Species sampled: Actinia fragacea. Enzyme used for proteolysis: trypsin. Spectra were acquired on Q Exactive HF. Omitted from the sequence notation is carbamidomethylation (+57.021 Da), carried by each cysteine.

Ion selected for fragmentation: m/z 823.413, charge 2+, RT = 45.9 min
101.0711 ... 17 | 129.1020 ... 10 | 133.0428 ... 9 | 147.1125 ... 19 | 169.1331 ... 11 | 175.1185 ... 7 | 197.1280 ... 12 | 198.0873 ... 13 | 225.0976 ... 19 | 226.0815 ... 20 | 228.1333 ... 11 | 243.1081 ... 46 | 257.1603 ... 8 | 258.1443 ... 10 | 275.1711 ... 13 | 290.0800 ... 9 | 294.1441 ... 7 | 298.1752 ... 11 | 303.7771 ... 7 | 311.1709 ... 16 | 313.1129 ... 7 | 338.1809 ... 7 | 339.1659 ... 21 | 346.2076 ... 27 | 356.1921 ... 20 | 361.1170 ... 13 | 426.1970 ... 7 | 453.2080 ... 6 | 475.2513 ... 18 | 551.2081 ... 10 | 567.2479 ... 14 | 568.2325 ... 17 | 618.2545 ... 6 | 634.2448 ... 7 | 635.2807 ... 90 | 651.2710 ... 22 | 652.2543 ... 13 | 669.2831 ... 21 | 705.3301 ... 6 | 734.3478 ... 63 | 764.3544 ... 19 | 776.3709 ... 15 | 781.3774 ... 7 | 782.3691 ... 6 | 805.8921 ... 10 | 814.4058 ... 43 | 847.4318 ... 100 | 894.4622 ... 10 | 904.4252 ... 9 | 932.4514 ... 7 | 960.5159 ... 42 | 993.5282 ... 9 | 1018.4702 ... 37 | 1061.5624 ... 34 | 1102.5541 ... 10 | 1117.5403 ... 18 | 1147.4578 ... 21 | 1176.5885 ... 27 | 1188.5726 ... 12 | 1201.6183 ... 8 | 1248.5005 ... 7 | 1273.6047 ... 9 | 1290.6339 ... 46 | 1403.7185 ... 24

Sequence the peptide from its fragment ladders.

A precursor at m/z 823.413 with charge 2+ means a neutral mass of 1644.811 Da.

y ladder (C-terminus first), start = water + proton (19.018):
y1 147.1125: +128.0947 = K
y2 275.1711: +128.0586 = Q
y3 346.2076: +71.0365 = A
y4 475.2513: +129.0437 = E
y5 635.2807: +160.0294 = C(+57.02)
y6 734.3478: +99.0671 = V
y7 847.4318: +113.0840 = L/I
y8 960.5159: +113.0841 = L/I
y9 1061.5624: +101.0465 = T
y10 1176.5885: +115.0261 = D
y11 1290.6339: +114.0454 = N
y12 1403.7185: +113.0846 = L/I
Last y ion to MH+: 242.10 = tentatively N + Q, order unknown

b ions, from the N-terminus, starting at a proton (1.007):
b2 243.1081: +242.1008 = tentatively N + Q, order unknown
b3 356.1921: +113.0840 = L/I

What the steps support is {242.1008}LNDTLLVCEAQK; they leave the rest open. Each L may be isoleucine.

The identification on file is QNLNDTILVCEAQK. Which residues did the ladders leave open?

242.1008 Da is QN, whose residues add up to 242.102.
Whole peptide: calculated 1644.814 Da, measured 1644.811.

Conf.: firm, 99%
Peak annotations: y1 147.1125, y2 275.1711, y3 346.2076, y4 475.2513, y5 635.2807, y6 734.3478, y7 847.4318, y8 960.5159, y9 1061.5624, y10 1176.5885, y11 1290.6339, y12 1403.7185, b2 243.1081, b3 356.1921, y1-H2O 129.1020, y2-H2O 257.1603, y2-NH3 258.1443, y5-NH3 618.2545, y11-NH3 1273.6047, b2-H2O 225.0976, b2-NH3 226.0815, b3-H2O 338.1809, b3-NH3 339.1659, b4-NH3 453.2080, b5-H2O 567.2479, b5-NH3 568.2325, b6-NH3 669.2831, b7-H2O 781.3774, b7-NH3 782.3691, b8-H2O 894.4622, b9-H2O 993.5282, a1 101.0711, precursor-H2O 2+ 814.4058, NL internal 228.1333, CE internal 290.0800, CEA internal 361.1170, imm. C(cam) 133.0428
Another precursor seems to contribute: IGCEAVNQAACDLAR, 2+, precursor 824.38. Ions: y1 175.1185, y6 705.3301, y7 776.3709, y8 904.4252, y9 1018.4702, y10 1117.5403, y11 1188.5726